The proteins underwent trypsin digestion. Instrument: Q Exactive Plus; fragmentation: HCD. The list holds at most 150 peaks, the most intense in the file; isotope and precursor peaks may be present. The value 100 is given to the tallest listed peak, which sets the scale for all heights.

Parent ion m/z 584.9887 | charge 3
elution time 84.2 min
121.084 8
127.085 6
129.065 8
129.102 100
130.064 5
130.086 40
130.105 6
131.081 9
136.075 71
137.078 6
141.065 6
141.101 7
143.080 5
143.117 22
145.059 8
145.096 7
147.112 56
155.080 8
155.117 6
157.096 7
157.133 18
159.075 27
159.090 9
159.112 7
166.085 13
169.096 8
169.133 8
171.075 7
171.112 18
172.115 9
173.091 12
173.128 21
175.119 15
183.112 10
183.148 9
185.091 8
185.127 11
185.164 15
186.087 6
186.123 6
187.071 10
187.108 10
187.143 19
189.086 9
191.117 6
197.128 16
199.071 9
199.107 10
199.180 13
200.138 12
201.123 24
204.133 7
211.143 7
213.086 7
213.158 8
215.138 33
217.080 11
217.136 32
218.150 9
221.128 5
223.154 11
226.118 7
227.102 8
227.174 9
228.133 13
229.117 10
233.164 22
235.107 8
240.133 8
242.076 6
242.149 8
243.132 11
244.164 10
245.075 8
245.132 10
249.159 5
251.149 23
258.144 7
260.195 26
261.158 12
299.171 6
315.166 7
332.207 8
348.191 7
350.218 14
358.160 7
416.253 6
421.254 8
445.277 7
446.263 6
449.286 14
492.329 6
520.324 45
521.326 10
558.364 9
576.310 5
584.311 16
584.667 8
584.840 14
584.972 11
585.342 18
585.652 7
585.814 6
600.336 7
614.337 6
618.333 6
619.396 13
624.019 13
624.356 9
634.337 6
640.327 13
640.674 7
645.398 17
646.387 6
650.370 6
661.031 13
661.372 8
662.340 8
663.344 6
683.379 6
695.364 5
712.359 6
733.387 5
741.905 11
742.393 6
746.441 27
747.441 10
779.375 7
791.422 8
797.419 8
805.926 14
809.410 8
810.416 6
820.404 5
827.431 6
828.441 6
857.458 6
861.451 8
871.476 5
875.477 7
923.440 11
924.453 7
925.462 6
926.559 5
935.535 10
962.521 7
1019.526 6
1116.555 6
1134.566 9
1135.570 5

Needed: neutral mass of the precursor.
The value is 1751.944 Da, the product of (m/z − 1.00728) and 3.

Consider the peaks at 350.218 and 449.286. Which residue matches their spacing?
Subtraction gives 99.068, which matches the residue mass of valine (V) (99.068).

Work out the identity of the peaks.
129.102 is y1-H2O | 130.086 is y1-NH3 | 130.105 is y1-H2O M+1 | 147.112 is y1 | 223.154 is a2 | 251.149 is b2 | 260.195 is y2 | 299.171 is int INA | 315.166 is int SIN | 332.207 is b3-H2O | 350.218 is b3 | 445.277 is y4 | 449.286 is b4 | 492.329 is a5 | 520.324 is b5 | 521.326 is b5 M+1 | 558.364 is y5 | 619.396 is b6 | 645.398 is y6 | 746.441 is y7 | 747.441 is y7 M+1 | 857.458 is y8-H2O | 875.477 is y8 | 962.521 is y9 | 1019.526 is y10 | 1116.555 is y11-H2O | 1134.566 is y11 | 1135.570 is y11 M+1

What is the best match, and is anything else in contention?
#1 HLVVAVDGSETSINALK (0.99)

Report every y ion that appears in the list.
y1, y2, y4, y5, y6, y7, y8, y9, y10 and y11.

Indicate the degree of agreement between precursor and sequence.
We calculate m/z 584.9879, so the error is +1.4 ppm.

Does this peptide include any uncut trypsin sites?
Missed sites: 0.

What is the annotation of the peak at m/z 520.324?
The m/z 520.324 peak is b5, meaning the first 5 residues (HLVVA), charge 1+.